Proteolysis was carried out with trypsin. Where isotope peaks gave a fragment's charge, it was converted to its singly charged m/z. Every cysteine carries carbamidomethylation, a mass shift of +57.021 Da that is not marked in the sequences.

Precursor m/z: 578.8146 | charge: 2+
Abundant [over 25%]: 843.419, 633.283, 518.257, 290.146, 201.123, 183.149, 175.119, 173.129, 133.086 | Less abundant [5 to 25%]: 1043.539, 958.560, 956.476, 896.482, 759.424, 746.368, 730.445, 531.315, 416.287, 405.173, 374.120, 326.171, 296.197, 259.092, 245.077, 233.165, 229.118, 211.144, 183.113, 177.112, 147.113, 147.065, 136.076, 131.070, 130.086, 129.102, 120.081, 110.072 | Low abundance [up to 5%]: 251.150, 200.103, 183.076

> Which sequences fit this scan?
ISIPIDLN(+0.98)DR
Confidence: high

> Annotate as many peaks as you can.
| m/z | ion |
|---|---|
| 173.129 | a2 |
| 175.119 | y1 |
| 183.113 | b2-H2O |
| 183.149 | internal IP-CO |
| 201.123 | b2 |
| 211.144 | internal IP |
| 229.118 | internal ID |
| 290.146 | y2 |
| 296.197 | b3-H2O |
| 326.171 | internal PID |
| 405.173 | y3 |
| 518.257 | y4 |
| 633.283 | y5 |
| 746.368 | y6 |
| 843.419 | y7 |
| 1043.539 | y9 |